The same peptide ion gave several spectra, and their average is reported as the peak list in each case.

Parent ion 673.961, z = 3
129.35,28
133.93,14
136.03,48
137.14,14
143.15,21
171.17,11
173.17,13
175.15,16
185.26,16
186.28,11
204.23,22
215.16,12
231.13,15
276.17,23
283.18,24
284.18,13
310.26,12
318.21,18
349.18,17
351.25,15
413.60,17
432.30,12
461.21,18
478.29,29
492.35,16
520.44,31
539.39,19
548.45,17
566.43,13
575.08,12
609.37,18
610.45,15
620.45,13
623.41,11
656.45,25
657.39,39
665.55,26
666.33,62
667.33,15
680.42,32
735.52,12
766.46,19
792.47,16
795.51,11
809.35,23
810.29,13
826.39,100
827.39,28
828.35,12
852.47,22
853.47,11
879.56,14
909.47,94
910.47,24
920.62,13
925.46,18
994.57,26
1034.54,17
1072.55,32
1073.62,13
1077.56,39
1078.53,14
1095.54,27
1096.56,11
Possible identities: {"GLLAHQDGSDTVC[+57.0215]GMC[+57.0215]NGK": "99%"}
Modifications: carbamidomethylation on C13 and carbamidomethylation on C16
Formula: C79H130N26O30S3
Calculated mass: 2018.8608 Da
Backbone bonds with an ion: 14 of 18
Peak assignments: 143.15 = a2 | 171.17 = b2 | 204.23 = y2 | 318.21 = y3 | 461.21 = y4-NH3 | 478.29 = y4 | 492.35 = b5 | 539.39 = b11-H2O 2+ | 548.45 = b11 2+ | 609.37 = y5 | 620.45 = b6 | 666.33 = y6 | 667.33 = y6 isotope | 735.52 = b7 | 792.47 = b8 | 809.35 = y7-NH3 | 810.29 = y7-NH3 isotope | 826.39 = y7 | 827.39 = y7 isotope | 879.56 = b9 | 925.46 = y8 | 994.57 = b10 | 1077.56 = b11-H2O | 1078.53 = b11-H2O isotope | 1095.54 = b11 | 1096.56 = b11 isotope

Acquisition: This sample is of Zea mays origin. Precursor fragmentation: HCD. Fragment m/z values are accurate only to about 0.5.